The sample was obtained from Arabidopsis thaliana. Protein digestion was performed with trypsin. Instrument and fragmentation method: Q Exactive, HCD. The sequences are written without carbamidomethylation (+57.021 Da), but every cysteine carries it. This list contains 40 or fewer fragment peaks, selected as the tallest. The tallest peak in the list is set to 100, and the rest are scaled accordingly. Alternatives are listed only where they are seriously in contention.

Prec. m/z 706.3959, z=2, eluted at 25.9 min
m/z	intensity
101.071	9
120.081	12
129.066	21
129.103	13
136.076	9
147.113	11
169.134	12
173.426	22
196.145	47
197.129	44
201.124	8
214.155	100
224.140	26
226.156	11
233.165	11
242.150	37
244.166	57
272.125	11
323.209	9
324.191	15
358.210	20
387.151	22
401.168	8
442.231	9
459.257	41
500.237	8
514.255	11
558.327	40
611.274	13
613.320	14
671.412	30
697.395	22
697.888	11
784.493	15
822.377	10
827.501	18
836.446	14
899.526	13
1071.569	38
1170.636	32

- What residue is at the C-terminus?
  Residue: lysine (K).

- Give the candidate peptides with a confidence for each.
  1. QIVGDDLLVTNPK (prob. 85%)
2. QLVGDDLLVTNPK (prob. 15%)
Mass alone cannot separate the I and L versions.

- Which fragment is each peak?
    147.113 y1 +K
  244.166 y2 +P
  358.210 y3 +N
  459.257 y4 +T
  558.327 y5 +V
  671.412 y6 +L
  784.493 y7 +L
  899.526 y8 +D
  1071.569 y10 +GD
  1170.636 y11 +V
  242.150 b2 +QI
  129.103 y1-H2O
  226.156 y2-H2O
  442.231 y4-NH3
  224.140 b2-H2O
  323.209 b3-H2O
  324.191 b3-NH3
  611.274 b6-NH3
  836.446 b8-H2O
  101.071 a1
  214.155 a2
  697.395 prec-H2O++
  697.888 prec-NH3++
  201.124 internal-VT
  272.125 internal-VGD
  387.151 internal-VGDD
  401.168 internal-GDDL

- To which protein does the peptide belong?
  Bifunctional enolase 2/transcriptional activator (ENO2, P25696), residues 323 to 335; the same sequence is also encoded elsewhere (other genes: 5).